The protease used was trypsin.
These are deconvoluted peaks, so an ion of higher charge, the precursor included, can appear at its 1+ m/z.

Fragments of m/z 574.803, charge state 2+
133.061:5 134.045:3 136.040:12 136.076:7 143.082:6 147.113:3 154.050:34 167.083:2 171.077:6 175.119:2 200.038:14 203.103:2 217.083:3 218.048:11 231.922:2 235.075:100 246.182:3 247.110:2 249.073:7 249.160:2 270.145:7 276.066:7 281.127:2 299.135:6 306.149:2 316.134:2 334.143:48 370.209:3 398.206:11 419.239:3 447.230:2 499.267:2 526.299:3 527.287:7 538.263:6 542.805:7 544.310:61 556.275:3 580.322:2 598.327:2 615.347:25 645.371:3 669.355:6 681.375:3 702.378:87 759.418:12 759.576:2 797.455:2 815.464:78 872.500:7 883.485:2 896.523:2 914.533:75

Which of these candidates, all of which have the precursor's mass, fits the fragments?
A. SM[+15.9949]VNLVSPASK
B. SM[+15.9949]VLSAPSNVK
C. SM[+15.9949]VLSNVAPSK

B fits best. The b and y ion matches total 5 for A, 10 for B and 8 for C.

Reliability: 99%
Peak annotations: [(147.113, "y1"), (246.182, "y2"), (544.310, "y5"), (615.347, "y6"), (702.378, "y7"), (815.464, "y8"), (914.533, "y9"), (235.075, "b2"), (334.143, "b3"), (447.230, "b4"), (526.299, "y5-H2O"), (527.287, "y5-NH3"), (598.327, "y6-NH3"), (797.455, "y8-H2O"), (896.523, "y9-H2O"), (171.077, "b2-CH4SO"), (270.145, "b3-CH4SO"), (316.134, "b3-H2O"), (306.149, "a3"), (542.805, "prec-CH4SO²⁺"), (247.110, "internal-M[+15.9949]V"), (281.127, "internal-PSN-H2O"), (299.135, "internal-PSN"), (398.206, "internal-PSNV")]